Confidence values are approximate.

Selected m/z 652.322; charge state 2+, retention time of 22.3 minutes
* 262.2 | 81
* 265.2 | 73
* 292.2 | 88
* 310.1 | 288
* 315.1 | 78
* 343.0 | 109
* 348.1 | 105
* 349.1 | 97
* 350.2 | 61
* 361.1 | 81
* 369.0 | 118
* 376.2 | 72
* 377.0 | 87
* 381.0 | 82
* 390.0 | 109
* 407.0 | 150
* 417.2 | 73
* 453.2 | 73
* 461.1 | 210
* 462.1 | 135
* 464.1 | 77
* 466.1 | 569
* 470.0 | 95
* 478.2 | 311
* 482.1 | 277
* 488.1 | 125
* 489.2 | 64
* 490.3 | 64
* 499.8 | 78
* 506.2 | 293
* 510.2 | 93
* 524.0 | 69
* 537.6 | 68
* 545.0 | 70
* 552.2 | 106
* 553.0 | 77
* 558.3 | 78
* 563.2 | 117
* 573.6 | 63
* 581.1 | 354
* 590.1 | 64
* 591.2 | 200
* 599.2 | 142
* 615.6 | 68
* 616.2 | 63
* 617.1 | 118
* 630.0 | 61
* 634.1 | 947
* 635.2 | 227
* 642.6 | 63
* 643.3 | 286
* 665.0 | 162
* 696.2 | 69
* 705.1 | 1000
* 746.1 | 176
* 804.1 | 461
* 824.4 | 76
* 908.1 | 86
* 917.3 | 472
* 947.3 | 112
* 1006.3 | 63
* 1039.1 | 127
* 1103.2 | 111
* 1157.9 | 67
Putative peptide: EAGELVNETVDK (confident, 99%)
Chemical formula: C54H90N14O23; Backbone bonds with an ion: 8 of 11; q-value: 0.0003
Fragment annotation: y2 = 262.2 | y3 = 361.1 | y4 = 462.1 | y5 = 591.2 | y6 = 705.1 | y7 = 804.1 | y8 = 917.3 | y10 2+ = 552.2 | b6 = 599.2 | y3-H2O = 343.0 | b4-H2O = 369.0 | b5-H2O = 482.1 | b6-H2O = 581.1 | b7-NH3 = 696.2 | b8-H2O = 824.4 | precursor-H2O 2+ = 643.3

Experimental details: Digestion of the proteins employed trypsin. Mass spectrometer: Orbitrap Fusion Lumos. Fragmentation method: CID. Fragment m/z values are accurate only to about 0.5.